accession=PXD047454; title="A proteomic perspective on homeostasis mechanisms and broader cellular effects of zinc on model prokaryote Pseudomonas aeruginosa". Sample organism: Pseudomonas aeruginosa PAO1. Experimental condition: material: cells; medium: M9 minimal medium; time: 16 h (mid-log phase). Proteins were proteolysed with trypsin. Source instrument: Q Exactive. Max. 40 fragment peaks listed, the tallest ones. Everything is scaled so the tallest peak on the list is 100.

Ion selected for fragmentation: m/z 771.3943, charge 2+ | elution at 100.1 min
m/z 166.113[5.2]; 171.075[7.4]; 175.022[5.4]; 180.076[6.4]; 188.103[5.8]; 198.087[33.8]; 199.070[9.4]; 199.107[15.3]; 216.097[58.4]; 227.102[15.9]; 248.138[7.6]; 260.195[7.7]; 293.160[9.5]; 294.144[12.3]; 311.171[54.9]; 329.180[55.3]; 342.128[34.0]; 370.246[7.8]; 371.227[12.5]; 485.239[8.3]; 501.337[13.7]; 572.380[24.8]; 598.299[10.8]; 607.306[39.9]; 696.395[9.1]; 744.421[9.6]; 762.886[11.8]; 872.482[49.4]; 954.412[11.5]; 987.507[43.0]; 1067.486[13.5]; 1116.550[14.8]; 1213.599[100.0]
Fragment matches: {"y2": 260.20, "y4": 501.34, "y5": 572.38, "y7": 744.42, "y9": 872.48, "y10": 987.51, "y11": 1116.55, "y12": 1213.60, "y12^2+": 607.31, "b2": 216.10, "b3": 329.18, "y3-H2O": 370.25, "y3-NH3": 371.23, "y12-H2O^2+": 598.30, "b2-H2O": 198.09, "b2-NH3": 199.07, "b3-H2O": 311.17, "a2": 188.10, "PE-CO internal": 199.11, "PE internal": 227.10, "PED internal": 342.13}
Top candidate: QSLPEDGAGDALQIK 99%
Modified residues: none; Molecular formula: C65H108N18O25; Monoisotopic mass: 1540.7733 Da; Mass error: +0.5 ppm; Backbone bonds with an ion: 9 of 14; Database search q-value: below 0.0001; Protein's organism: Pseudomonas aeruginosa; Precursor neutral mass: 1540.774 Da; Stretches of unproven order: Q1-S2, G7-A8, G9-D10, L12-Q13, I14-K15